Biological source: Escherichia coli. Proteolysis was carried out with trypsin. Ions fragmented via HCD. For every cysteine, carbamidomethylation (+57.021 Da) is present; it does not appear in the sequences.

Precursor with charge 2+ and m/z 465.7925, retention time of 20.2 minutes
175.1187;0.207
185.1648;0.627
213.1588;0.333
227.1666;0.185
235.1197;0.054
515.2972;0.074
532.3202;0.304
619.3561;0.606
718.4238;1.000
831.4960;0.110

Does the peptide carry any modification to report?
No, nothing to report.

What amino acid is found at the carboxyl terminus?
Arginine, written R.

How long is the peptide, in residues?
Its length is 8 residues.

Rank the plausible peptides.
#1 VLVSPFLR [99%]

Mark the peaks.
y1: 175.1187
y4: 532.3202
y5: 619.3561
y6: 718.4238
y7: 831.4960
b2: 213.1588
y4-NH3: 515.2972
a2: 185.1648

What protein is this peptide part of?
Phosphohistidine phosphatase SixA (sixA, P76502), residues 48 to 55.

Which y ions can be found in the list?
y1, y4, y5, y6 and y7.

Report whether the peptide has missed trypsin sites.
The peptide contains none.